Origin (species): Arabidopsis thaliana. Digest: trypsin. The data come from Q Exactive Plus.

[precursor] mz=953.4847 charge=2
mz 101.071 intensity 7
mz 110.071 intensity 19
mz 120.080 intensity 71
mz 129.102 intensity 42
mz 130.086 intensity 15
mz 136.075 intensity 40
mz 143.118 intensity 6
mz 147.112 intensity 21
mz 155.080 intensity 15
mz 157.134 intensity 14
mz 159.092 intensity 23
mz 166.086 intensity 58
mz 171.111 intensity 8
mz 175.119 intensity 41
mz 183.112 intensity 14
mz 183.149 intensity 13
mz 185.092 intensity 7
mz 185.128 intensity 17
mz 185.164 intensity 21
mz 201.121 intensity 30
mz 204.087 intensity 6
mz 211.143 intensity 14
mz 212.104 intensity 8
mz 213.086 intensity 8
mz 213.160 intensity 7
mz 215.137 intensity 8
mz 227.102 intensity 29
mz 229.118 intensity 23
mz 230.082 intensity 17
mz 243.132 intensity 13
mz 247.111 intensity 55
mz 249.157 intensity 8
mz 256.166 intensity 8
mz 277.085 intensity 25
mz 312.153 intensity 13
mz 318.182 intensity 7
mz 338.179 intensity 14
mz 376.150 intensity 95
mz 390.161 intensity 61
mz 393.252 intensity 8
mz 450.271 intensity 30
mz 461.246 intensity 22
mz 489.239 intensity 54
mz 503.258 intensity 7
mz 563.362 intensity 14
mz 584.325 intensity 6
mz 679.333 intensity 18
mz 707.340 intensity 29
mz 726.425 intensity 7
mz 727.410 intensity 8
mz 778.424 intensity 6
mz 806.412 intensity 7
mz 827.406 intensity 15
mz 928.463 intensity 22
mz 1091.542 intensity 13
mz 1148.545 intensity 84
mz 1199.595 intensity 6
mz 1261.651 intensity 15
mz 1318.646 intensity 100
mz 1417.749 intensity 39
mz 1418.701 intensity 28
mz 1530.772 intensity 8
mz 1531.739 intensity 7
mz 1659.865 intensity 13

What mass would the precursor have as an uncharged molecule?
1904.955 Da, found by subtracting 1.00728 from the m/z and multiplying the difference by 2.

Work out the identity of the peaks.
y1 = 175.119 | y2 = 338.179 | y4 = 584.325 | y6 = 827.406 | y7 = 928.463 | y8 = 1091.542 | y9 = 1148.545 | y10 = 1261.651 | y11 = 1318.646 | y12 = 1417.749 | y14 = 1659.865 | b2 = 247.111 | b3 = 376.150 | b4 = 489.239 | b2-CH4SO = 183.112 | b3-CH4SO = 312.153 | internal-GL-CO = 143.118 | internal-GL = 171.111 | internal-LV-CO = 185.164 | internal-LV = 213.160 | internal-EL-CO = 215.137 | internal-EL = 243.132 | internal-M(ox)E = 277.085 | immonium F = 120.080 | immonium Y = 136.075 | immonium W = 159.092

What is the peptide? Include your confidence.
VM(ox)ELVGLGYTGWFVYR
Estimated confidence: confident